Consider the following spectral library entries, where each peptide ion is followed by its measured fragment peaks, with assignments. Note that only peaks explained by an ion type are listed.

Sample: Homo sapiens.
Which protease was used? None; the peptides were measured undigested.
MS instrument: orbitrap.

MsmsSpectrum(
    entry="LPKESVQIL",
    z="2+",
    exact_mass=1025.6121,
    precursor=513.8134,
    mz_array=[72.079, 84.045, 84.082, 86.097, 101.071, 102.055, 132.102, 183.149, 211.143, 226.154, 228.135, 245.186, 339.240, 468.283, 541.297, 555.311, 626.386, 636.375, 654.382, 669.357, 764.429, 765.422, 782.440, 816.487, 895.520, 913.527],
    intensity_array=[121, 56, 25, 1000, 93, 18, 189, 63, 34, 31, 21, 155, 20, 19, 29, 22, 21, 35, 102, 200, 46, 120, 665, 25, 95, 27],
    ion=["immonium V", "immonium E-H2O", "immonium K-NH3", "immonium L/I", "immonium Q", "immonium E", "y1", "a2", "b2", "int. PK", "int. VQ", "y2", "b3", "b4", "int. PKESV", "b5", "a6", "b6-H2O", "b6", "int. PKESVQ", "b7-H2O", "b7-NH3", "b7", "y7", "b8", "y8"]
)
Estimated confidence: 98%

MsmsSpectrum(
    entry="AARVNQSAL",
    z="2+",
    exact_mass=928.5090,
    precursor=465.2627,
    mz_array=[72.082, 84.045, 86.097, 87.056, 101.071, 115.087, 131.081, 132.102, 143.081, 159.076, 203.139, 256.650, 299.183, 312.165, 355.685, 364.194, 391.205, 398.250, 512.295, 612.355, 640.349, 699.392, 709.370, 710.360, 727.381, 770.424, 781.389, 798.422],
    intensity_array=[183, 91, 1000, 41, 116, 33, 50, 372, 24, 76, 143, 34, 43, 36, 29, 47, 26, 33, 135, 50, 262, 133, 486, 42, 250, 188, 29, 190],
    ion=["immonium V", "immonium Q-NH3", "immonium L/I", "immonium N", "immonium Q", "a2", "int. SA-CO", "y1", "b2", "int. SA", "y2", "b5(2+)", "b3", "b6-NH3(2+)", "b7-NH3(2+)", "b7(2+)", "b8-NH3(2+)", "b4", "b5", "a6", "b6", "a7", "b7-H2O", "b7-NH3", "b7", "y7-NH3", "b8-NH3", "b8"]
)
Estimated confidence: 99%

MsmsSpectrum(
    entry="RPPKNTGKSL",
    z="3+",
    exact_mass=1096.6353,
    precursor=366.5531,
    mz_array=[84.081, 86.097, 87.056, 112.087, 132.102, 219.134, 237.133, 254.161, 288.666, 351.214, 360.876, 404.248, 440.261, 479.307, 505.296, 575.342, 966.540],
    intensity_array=[628, 1000, 230, 180, 211, 69, 140, 907, 209, 147, 132, 144, 185, 545, 186, 142, 159],
    ion=["immonium K-NH3", "immonium L/I", "immonium N", "immonium R-NH3", "y1", "y2", "b2-NH3", "b2", "b5-NH3(2+)", "b3", "precursor-NH3(3+)", "y4", "b8(2+)", "b4", "y5", "b5-H2O", "b9"]
)
Estimated confidence: 99%